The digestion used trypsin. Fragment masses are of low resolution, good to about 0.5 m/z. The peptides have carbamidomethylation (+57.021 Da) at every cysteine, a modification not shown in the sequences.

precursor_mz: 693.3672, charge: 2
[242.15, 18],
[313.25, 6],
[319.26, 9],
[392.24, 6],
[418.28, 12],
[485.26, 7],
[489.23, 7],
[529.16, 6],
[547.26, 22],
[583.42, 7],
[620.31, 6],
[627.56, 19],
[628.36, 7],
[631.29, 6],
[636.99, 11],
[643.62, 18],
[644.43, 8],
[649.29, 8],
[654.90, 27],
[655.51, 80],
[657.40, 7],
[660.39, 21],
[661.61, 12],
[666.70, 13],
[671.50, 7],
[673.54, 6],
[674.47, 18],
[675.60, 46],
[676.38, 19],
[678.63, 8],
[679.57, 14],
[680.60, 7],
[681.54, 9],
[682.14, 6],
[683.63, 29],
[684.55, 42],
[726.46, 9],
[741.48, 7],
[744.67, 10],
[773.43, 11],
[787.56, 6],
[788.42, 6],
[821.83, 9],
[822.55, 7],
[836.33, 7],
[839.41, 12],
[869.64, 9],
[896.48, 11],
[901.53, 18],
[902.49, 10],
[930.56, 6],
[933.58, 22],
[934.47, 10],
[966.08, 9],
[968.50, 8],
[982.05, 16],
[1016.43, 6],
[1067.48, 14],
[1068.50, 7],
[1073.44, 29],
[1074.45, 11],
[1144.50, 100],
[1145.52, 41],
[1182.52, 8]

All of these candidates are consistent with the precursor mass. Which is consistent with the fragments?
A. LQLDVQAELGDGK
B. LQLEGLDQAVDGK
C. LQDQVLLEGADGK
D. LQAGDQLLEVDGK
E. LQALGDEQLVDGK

It is D, LQAGDQLLEVDGK.

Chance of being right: 0.99
Peaks accounted for:
| m/z | ion |
|---|---|
| 242.15 | b2 |
| 313.25 | b3 |
| 319.26 | y3 |
| 418.28 | y4 |
| 485.26 | b5 |
| 529.16 | y5-H2O |
| 547.26 | y5 |
| 636.99 | y12^2+ |
| 660.39 | y6 |
| 684.55 | p-H2O^2+ |
| 726.46 | b7 |
| 773.43 | y7 |
| 822.55 | b8-NH3 |
| 839.41 | b8 |
| 901.53 | y8 |
| 902.49 | y8 iso1 |
| 968.50 | b9 |
| 1016.43 | y9 |
| 1067.48 | b10 |
| 1068.50 | b10 iso1 |
| 1073.44 | y10 |
| 1074.45 | y10 iso1 |
| 1144.50 | y11 |
| 1145.52 | y11 iso1 |
| 1182.52 | b11 |